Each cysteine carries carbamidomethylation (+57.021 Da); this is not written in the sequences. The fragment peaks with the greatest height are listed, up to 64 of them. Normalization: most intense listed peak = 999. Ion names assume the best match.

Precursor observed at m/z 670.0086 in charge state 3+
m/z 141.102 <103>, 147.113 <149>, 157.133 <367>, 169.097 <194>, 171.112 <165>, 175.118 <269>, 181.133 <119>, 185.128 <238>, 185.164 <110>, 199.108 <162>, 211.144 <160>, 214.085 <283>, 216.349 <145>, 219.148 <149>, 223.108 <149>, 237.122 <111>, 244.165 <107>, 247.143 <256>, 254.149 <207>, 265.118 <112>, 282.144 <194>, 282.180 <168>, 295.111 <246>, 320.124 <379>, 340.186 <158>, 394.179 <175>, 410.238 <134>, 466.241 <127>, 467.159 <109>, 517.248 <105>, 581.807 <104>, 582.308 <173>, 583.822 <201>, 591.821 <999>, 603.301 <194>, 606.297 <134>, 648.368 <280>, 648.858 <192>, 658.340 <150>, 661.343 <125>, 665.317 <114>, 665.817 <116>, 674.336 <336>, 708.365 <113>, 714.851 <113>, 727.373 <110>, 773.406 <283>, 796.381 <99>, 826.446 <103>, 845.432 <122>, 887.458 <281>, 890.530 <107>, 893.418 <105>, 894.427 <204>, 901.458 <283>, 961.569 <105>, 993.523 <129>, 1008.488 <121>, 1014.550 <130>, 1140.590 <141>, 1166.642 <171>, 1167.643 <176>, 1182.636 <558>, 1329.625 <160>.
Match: unknown
Observed mass: 2007.004 Da

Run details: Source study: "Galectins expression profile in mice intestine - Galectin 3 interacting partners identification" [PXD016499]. Sample species: Mus musculus. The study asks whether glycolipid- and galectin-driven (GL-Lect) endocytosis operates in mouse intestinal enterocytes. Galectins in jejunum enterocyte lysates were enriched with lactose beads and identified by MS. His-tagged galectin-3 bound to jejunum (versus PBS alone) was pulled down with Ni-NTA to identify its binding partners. Recorded for this sample: strain: C57BL/6; material: jejunum enterocytes. Protease for the digest: trypsin. For these spectra the fragmentation method was HCD.